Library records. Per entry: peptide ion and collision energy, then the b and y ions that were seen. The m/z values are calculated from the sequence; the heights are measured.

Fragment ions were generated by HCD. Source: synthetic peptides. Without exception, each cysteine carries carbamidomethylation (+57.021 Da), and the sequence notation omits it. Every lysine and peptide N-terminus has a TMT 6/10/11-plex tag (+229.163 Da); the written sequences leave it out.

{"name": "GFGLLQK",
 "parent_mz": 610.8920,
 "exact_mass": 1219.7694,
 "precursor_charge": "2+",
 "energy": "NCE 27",
 "ions": [[287.192, 55, "b1"], [376.276, 100, "y1"], [434.260, 71, "b2"], [491.282, 39, "b3"], [504.334, 81, "y2"], [604.366, 85, "b4"], [617.418, 85, "y3"], [717.450, 65, "b5"], [730.502, 27, "y4"], [787.524, 59, "y5"], [845.508, 48, "b6"], [934.592, 40, "y6"]]}

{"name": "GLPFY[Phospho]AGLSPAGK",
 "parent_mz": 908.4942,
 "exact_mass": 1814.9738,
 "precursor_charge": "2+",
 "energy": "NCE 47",
 "ions": [[287.192, 100, "b1"], [376.276, 12, "y1"], [400.276, 49, "b2"], [433.297, 21, "y2"], [497.328, 4, "b3"], [504.334, 6, "y3"], [601.387, 34, "y4"], [644.397, 10, "b4"], [688.419, 13, "y5"], [858.525, 4, "y7"], [887.427, 2, "b5"], [929.562, 2, "y8"], [958.464, 2, "b6"], [1015.485, 2, "b7"]]}

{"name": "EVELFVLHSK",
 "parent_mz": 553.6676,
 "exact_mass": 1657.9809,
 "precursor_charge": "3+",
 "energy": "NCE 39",
 "ions": [[300.687, 46, "y3^2+"], [357.229, 8, "y4^2+"], [359.213, 7, "b1"], [376.276, 25, "y1"], [406.763, 2, "y5^2+"], [458.281, 9, "b2"], [463.308, 100, "y2"], [587.324, 39, "b3"], [598.847, 1, "b8^2+"], [600.367, 54, "y3"], [601.361, 13, "y8^2+"], [700.408, 63, "b4"], [713.451, 18, "y4"], [812.519, 3, "y5"], [847.476, 52, "b5"], [946.545, 22, "b6"], [959.588, 1, "y6"], [1059.629, 5, "b7"]]}

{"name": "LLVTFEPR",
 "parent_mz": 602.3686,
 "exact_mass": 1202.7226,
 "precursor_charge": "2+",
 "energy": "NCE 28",
 "ions": [[175.119, 4, "y1"], [272.172, 100, "y2"], [343.254, 8, "b1"], [456.338, 7, "b2"], [555.407, 8, "b3"], [649.330, 4, "y5"], [656.454, 5, "b4"], [748.399, 4, "y6"], [803.523, 5, "b5"], [861.483, 7, "y7"], [932.565, 58, "b6"]]}

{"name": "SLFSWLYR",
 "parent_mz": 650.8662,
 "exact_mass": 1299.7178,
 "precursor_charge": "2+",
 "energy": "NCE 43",
 "ions": [[175.119, 100, "y1"], [317.202, 47, "b1"], [338.182, 16, "y2"], [430.286, 38, "b2"], [451.266, 9, "y3"], [577.355, 46, "b3"], [637.346, 7, "y4"], [664.387, 89, "b4"], [724.378, 9, "y5"], [850.466, 28, "b5"], [871.446, 11, "y6"], [963.550, 11, "b6"], [984.530, 9, "y7"]]}